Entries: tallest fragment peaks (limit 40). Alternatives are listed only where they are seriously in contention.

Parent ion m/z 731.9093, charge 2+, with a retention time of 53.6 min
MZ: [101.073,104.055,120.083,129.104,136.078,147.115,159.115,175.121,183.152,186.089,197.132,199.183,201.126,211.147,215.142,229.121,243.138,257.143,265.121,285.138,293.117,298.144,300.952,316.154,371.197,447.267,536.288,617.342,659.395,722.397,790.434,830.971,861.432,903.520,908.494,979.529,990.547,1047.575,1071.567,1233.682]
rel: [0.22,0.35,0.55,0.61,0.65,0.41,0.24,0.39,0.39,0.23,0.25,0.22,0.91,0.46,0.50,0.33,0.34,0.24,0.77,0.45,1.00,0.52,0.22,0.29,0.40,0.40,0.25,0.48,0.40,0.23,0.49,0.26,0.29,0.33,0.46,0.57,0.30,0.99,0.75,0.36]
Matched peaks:
- 175.121: y(1)+
- 908.494: y(8)+
- 979.529: y(9)+
- 243.138: b(2)+
- 371.197: b(3)+
- 215.142: a(2)+
- 101.073: immonium Q
- 136.078: immonium Y
Peptide call: LEQLAAEYLGISR
Confidence: probable
Runners-up: none found
Mods: none | Calculated mass: 1461.7827 Da | Matched intensity: 20% | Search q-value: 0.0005 | Order not shown by the fragments: L1-E2, A6-S12

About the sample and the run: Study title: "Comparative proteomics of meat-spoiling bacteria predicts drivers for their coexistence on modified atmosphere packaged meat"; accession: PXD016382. Sample details: material: bacterial cells; medium: meat simulation medium; time: exponential growth phase. Protein cleavage by trypsin. Instrument: Q Exactive HF-X (fragmentation by HCD).